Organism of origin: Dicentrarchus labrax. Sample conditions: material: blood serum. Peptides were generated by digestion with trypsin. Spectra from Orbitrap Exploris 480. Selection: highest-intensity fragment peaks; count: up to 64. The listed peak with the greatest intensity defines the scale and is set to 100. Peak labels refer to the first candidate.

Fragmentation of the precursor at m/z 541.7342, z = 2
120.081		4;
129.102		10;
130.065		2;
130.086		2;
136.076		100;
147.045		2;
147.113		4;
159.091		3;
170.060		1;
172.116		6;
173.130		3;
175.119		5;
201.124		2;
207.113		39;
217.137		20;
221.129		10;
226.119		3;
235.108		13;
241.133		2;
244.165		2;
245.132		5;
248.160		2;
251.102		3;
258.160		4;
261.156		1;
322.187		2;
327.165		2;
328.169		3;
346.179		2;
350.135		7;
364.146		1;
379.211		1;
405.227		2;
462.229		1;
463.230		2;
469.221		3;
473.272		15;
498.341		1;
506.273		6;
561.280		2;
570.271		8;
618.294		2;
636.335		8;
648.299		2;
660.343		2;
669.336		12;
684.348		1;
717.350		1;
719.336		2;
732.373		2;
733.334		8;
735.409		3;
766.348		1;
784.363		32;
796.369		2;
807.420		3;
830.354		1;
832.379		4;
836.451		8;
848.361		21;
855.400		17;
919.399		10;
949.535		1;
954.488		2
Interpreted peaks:
136.076,Y immonium
207.113,a2+
784.363,y6-CH4SO+
848.361,y6+
855.400,y7-CH4SO+
235.108,b2+
669.336,y5-CH4SO+
919.399,y7+
733.334,y5+
570.271,y4+
350.135,b3+
506.273,y4-CH4SO+
175.119,y1+
120.081,F immonium
469.221,y3+
322.187,y2+
405.227,y3-CH4SO+
830.354,y6-H2O+
Likeliest peptide: YADYTM(+15.99)FR
Confidence: 99%
Mods: oxidation on M6 | Molecular formula: C49H67N11O15S | Precursor error: -0.0 ppm | Intensity explained: 64%
Further peaks fit a co-eluting peptide: MLTVYPQTK/2 at m/z 540.79, with y1+ 147.113, b2+ 245.132, y2+ 248.160, b3+ 346.179, y4+ 473.272, y5+ 636.335, y6+ 735.409, y7+ 836.451, y8+ 949.535